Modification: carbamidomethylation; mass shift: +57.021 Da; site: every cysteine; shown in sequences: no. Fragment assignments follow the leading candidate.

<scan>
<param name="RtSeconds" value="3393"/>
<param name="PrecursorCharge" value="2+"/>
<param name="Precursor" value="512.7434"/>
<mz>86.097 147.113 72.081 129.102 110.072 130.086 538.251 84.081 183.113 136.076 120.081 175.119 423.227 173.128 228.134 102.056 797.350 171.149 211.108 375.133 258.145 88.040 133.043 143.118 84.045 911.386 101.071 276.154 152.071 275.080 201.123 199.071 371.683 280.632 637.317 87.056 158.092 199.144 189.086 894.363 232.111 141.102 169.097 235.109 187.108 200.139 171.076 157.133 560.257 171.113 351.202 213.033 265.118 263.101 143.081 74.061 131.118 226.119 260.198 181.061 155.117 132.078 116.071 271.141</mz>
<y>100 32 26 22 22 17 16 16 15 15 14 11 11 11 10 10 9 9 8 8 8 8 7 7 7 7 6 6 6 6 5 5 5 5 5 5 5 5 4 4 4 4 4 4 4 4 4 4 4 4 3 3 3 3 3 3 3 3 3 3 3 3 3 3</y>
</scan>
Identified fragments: 147.113 [y1 +K] | 276.154 [y2 +E] | 423.227 [y3 +F] | 538.251 [y4 +D] | 637.317 [y5 +V] | 797.350 [y6 +C] | 911.386 [y7 +N] | 228.134 [b2 +LN] | 129.102 [y1-H2O] | 130.086 [y1-NH3] | 258.145 [y2-H2O] | 894.363 [y7-NH3] | 211.108 [b2-NH3] | 200.139 [a2] | 235.109 [DF-CO internal] | 263.101 [DF internal] | 275.080 [NC internal] | 375.133 [CVD internal] | 72.081 [imm V] | 84.045 [imm E-H2O] | 84.081 [imm K-NH3] | 86.097 [imm L/I] | 87.056 [imm N] | 88.040 [imm D] | 102.056 [imm E] | 120.081 [imm F] | 133.043 [imm C(cam)]
Assignment: LNCVDFEK
ID confidence: 99%
Intensity explained: 64%; Backbone bonds with an ion: 7 of 7; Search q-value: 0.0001; From protein: E1 ubiquitin-activating enzyme (uba-1, Q27481); Location: 901-908; Protein's organism: Caenorhabditis elegans

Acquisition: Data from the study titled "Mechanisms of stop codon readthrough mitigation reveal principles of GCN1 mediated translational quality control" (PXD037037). Organisms in this study: Caenorhabditis elegans and Homo sapiens. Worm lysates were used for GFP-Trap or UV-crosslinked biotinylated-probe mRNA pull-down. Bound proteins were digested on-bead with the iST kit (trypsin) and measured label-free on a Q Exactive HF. The sample was digested using trypsin. The spectra come from Q Exactive HF, and fragmentation was by HCD.